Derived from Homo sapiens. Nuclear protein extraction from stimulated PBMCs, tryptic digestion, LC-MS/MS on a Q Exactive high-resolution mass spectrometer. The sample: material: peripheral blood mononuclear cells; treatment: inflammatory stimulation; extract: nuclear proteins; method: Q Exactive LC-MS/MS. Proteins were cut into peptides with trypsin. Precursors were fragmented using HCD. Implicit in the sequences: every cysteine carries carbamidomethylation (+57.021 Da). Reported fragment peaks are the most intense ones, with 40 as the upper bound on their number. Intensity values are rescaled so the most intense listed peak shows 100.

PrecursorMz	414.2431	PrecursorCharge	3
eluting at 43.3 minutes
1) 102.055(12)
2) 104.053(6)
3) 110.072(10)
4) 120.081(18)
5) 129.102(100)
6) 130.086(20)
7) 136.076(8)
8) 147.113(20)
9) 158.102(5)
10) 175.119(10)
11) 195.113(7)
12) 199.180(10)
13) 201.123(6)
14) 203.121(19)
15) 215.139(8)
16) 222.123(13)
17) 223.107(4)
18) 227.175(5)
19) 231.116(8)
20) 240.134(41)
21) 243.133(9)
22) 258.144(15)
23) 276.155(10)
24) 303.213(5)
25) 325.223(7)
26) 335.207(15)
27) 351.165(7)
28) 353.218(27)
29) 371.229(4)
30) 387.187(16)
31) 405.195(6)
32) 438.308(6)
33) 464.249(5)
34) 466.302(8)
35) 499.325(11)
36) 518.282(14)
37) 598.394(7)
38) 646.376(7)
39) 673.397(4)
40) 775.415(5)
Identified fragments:
147.11	y(1)+
276.16	y(2)+
405.20	y(3)+
518.28	y(4)+
646.38	y(5)+
775.42	y(6)+
240.13	b(2)+
353.22	b(3)+
466.30	b(4)+
129.10	y(1)-H2O+
130.09	y(1)-NH3+
258.14	y(2)-H2O+
387.19	y(3)-H2O+
222.12	b(2)-H2O+
223.11	b(2)-NH3+
335.21	b(3)-H2O+
325.22	a(3)+
438.31	a(4)+
199.18	LL-CO internal
215.14	LE-CO internal
227.18	LL internal
243.13	LE internal
371.23	LEK internal
102.06	immonium E
Top candidate: (-17.03)-QKLLEKIEEK
Estimated confidence: 99%
Modified residues: cyclisation to pyroglutamate on the N-terminus; Molecular formula: C56H97N13O18; Theoretical neutral mass: 1239.7075 Da; Share of listed intensity explained: 74%; Cleavages seen: 8 of 9; From protein: Structural maintenance of chromosomes protein 3 (SMC3, Q9UQE7); Location: 331-340; Protein's organism: Homo sapiens; Neutral mass: 1239.707 Da